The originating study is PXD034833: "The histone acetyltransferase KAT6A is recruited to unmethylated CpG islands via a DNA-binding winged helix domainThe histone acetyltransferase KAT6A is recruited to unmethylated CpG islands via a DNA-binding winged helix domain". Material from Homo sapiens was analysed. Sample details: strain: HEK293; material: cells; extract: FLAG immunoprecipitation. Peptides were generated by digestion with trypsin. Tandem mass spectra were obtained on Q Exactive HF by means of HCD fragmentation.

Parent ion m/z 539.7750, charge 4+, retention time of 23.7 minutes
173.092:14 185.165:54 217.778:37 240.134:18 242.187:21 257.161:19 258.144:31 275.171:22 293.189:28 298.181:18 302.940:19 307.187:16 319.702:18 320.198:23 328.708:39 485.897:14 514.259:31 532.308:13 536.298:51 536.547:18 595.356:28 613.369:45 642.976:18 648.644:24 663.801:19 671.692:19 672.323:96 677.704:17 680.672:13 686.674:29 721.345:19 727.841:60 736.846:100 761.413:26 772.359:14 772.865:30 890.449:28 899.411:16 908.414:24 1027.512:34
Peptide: VLKGNTAEGC[Carbamidomethyl]VHETQEKQK
Conf.: confident, 99%
Molecular formula: C89H150N28O32S
Explained intensity: 65%
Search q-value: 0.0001
Observed mass: 2155.071 Da
Order not shown by the fragments: V1-L2, G4-T6, G9-V11, T14-Q15, E16-K17, Q18-K19
Fragment assignments: 173.09 [internal TA]; 185.17 [a2]; 242.19 [internal LK]; 257.16 [y2-H2O]; 258.14 [y2-NH3]; 275.17 [y2]; 298.18 [b6-H2O(2+)]; 307.19 [b6(2+)]; 514.26 [y8(2+)]; 532.31 [y4]; 595.36 [b6-H2O]; 613.37 [b6]; 648.64 [y17(3+)]; 663.80 [y11-NH3(2+)]; 672.32 [y11(2+)]; 727.84 [y12-H2O(2+)]; 736.85 [y12(2+)]; 761.41 [y6]; 772.36 [y13(2+)]; 890.45 [y7]; 899.41 [y16-H2O(2+)]; 908.41 [y16(2+)]; 1027.51 [y8]